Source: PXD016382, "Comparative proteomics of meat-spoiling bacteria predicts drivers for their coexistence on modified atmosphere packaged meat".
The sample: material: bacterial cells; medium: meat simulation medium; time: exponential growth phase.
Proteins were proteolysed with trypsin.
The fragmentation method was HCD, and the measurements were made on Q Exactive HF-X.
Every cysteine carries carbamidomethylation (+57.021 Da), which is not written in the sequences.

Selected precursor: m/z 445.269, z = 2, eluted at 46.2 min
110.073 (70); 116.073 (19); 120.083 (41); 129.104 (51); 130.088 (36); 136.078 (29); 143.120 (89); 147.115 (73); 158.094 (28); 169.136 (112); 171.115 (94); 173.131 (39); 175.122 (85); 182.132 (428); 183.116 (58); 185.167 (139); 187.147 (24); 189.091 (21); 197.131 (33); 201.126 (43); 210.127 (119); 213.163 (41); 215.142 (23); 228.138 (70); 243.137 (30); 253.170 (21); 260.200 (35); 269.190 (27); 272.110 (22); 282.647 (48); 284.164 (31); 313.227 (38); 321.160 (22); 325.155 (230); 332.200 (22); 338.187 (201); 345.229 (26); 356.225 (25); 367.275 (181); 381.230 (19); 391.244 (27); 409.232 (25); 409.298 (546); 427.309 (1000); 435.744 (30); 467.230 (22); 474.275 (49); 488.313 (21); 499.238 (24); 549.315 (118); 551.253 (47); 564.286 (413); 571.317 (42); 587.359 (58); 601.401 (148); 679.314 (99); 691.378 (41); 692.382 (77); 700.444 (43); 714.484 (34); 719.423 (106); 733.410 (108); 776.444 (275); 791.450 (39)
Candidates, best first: {"LGGIGTMLK": 0.99}
Modifications: none
Chemical formula: C39H72N10O11S
Monoisotopic mass: 888.5103 Da
Matched intensity: 18%
Bond coverage: 7 of 8
Observed mass: 888.523 Da
Residues whose order the peaks leave open: G5-T6
Annotation: 147.115 y1+, 260.200 y2+, 391.244 y3+, 549.315 y5+, 719.423 y7+, 776.444 y8+, 171.115 b2+, 228.138 b3+, 129.104 y1-H2O+, 130.088 y1-NH3+, 210.127 b3-H2O+, 143.120 a2+